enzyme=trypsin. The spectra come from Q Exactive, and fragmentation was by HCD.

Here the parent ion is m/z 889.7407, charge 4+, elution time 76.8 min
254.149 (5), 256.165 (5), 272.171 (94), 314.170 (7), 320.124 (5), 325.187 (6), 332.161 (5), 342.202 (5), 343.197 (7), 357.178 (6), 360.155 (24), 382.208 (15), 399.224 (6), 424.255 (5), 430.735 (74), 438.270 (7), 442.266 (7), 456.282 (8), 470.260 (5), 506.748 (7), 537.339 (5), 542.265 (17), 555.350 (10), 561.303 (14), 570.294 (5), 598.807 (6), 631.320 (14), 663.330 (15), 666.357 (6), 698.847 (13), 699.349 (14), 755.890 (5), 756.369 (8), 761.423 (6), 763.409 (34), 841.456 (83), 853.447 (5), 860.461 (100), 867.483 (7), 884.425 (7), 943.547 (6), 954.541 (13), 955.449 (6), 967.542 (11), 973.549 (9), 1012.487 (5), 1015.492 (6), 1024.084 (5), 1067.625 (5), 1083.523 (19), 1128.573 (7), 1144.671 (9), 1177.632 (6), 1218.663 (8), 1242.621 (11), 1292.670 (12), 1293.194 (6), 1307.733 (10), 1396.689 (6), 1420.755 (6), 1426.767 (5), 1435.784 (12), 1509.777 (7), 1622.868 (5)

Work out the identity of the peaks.
666.357 y5, 763.409 y6, 382.208 y6++, 860.461 y7, 430.735 y7++, 973.549 y8, 1177.632 y10, 1292.670 y11, 1420.755 y12, 867.483 y15++, 967.542 y17++, 1024.084 y18++, 756.369 b7, 884.425 b9, 1012.487 b11, 506.748 b11++, 1083.523 b12, 542.265 b12++, 598.807 b13++, 663.330 b14++, 1396.689 b15, 698.847 b15++, 1509.777 b16, 1622.868 b17, 1218.663 b25++, 853.447 b18-H2O++, 314.170 int AIE, 320.124 int DGF, 699.349 b15++ 13C

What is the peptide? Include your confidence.
SM[Oxidation]TGHLLGAAGAIEAIITVLSIKDGFLPPTINYR
Probability correct: 99%
Another precursor seems to contribute: AIASLVSDEELNPDFILPLPFDPR (3+), giving 256.165 b3, 272.171 y2, 343.197 b4, 456.282 b5, 555.350 b6, 631.320 y5, 841.456 y7, 954.541 y8, 1015.492 b10, 1067.625 y9, 1128.573 b11, 1242.621 b12, 1426.767 y12